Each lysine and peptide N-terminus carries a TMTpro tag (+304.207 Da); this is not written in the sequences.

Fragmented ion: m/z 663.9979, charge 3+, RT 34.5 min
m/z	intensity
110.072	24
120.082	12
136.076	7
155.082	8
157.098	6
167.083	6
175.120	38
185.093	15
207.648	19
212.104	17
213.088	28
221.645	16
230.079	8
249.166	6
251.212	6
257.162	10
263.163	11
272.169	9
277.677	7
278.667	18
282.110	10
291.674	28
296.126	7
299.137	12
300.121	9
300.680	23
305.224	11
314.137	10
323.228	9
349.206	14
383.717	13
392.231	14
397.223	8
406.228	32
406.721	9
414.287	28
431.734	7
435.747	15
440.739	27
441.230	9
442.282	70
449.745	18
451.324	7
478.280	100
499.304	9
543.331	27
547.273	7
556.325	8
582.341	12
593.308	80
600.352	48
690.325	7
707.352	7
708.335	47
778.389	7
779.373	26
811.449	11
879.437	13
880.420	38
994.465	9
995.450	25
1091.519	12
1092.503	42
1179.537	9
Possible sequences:
  HTGPNSPDTAN[+0.9840]DGFVR | 0.95
PTMs: deamidation on N11
Elemental formula: C78[13C]7H129N23[15N]2O30
Explained intensity: 82%
Bonds covered: 13 of 15
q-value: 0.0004
Neutral mass: 1988.972 Da
Order not shown by the fragments: G13-V15
Peaks accounted for: immonium H (110.072), immonium F (120.082), internal-GP (155.082), internal-SP-CO (157.098), internal-SP-H2O (167.083), y1 (175.120), internal-SP (185.093), internal-PN (212.104), internal-PD (213.088), b1++ (221.645), y2-NH3 (257.162), b2-H2O++ (263.163), b2++ (272.169), internal-SPD-H2O (282.110), b3-H2O++ (291.674), internal-PDT-H2O (296.126), internal-PNS (299.137), internal-SPD (300.121), b3++ (300.680), internal-PDT (314.137), b4++ (349.206), b5-H2O++ (397.223), b5++ (406.228), a1 (414.287), b6-H2O++ (440.739), b6-NH3++ (441.230), b1 (442.282), b6++ (449.745), y4 (478.280), b2 (543.331), b8-NH3++ (547.273), b3-H2O (582.341), y5 (593.308), b3 (600.352), y6-H2O (690.325), y6 (708.335), y7 (779.373), b5 (811.449), y8 (880.420), y9 (995.450), y10 (1092.503), y11 (1179.537)

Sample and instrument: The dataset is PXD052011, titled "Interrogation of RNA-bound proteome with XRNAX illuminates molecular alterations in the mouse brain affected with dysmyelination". The specimen is from Mus musculus. Protease used: trypsin. Spectra from Q Exactive HF-X, fragmentation method HCD.